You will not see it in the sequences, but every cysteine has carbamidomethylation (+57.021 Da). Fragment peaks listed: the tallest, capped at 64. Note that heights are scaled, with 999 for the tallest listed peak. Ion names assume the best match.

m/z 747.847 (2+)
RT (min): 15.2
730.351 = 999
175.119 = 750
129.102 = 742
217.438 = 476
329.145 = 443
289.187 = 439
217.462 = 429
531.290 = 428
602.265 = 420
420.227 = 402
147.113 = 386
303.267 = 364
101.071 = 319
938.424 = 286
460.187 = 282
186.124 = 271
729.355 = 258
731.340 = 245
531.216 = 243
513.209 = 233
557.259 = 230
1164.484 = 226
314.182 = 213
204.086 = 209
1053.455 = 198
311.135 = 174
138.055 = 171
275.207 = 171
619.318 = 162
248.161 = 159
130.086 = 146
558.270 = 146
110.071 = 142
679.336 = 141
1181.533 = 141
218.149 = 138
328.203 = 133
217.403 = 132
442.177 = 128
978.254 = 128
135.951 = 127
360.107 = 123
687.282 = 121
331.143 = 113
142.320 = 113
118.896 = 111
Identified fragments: 101.071 = imm(Q) | 129.102 = y1-H2O | 130.086 = y1-NH3 | 147.113 = y1 | 186.124 = b2 | 248.161 = y2 | 314.182 = b3 | 557.259 = b5 | 679.336 = y6 | 938.424 = y9 | 1053.455 = y10 | 1164.484 = y11-NH3
Putative peptide: GKQQDGAMESSQTK
Probability correct: 0.99
Other candidates: none in contention
Chemical formula: C58H99N19O25S
Calculated monoisotopic mass: 1493.6780 Da
Intensity explained: 27%
Bonds covered: 7 of 13
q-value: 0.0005
Species: Homo sapiens
Observed mass: 1493.679 Da
Order not fixed by the main ion series: G1-K2, G6-M8, E9-Q12

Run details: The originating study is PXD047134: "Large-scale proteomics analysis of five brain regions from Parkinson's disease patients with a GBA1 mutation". The sample under study is from Homo sapiens. Digestion protease: trypsin. Fragmentation: HCD; instrument: Q Exactive HF.